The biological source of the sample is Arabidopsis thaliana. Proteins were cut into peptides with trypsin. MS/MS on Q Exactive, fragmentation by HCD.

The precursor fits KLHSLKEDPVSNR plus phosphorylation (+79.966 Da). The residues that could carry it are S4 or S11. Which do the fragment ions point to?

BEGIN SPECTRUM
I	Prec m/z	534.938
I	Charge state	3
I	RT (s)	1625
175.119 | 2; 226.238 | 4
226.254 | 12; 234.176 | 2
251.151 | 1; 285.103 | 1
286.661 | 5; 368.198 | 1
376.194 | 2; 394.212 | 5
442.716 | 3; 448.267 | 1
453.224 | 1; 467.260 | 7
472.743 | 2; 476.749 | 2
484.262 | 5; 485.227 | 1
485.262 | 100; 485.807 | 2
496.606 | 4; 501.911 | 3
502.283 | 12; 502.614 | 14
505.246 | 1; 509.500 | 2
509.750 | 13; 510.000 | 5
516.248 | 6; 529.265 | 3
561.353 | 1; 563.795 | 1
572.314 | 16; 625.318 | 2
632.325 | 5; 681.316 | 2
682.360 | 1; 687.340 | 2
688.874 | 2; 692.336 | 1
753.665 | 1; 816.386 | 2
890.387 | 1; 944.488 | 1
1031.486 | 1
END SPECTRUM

Modification at S4 explains y_5 2+ at 286.661, b_8 2+ at 516.248 and y_5 at 572.314; modification at S11 does not. S4 is the site: KLHS(ph)LKEDPVSNR.

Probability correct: 0.99
Peak assignments: 572.314 is y_5, 502.614 is p-H3PO4 3+ iso1, 502.283 is p-H3PO4 3+, 467.260 is b_8-H3PO4 2+, 516.248 is b_8 2+, 286.661 is y_5 2+, 394.212 is b_6 2+, 632.325 is y_11-H3PO4 2+, 529.265 is p-NH3 3+, 376.194 is y_3, 687.340 is y_6, 688.874 is y_12-H3PO4 2+, 175.119 is y_1, 816.386 is y_7, 472.743 is y_8 2+, 681.316 is y_11 2+, 563.795 is y_10-H3PO4 2+, 561.353 is b_5-H3PO4, 944.488 is y_8, 1031.486 is b_8, 448.267 is b_4-H3PO4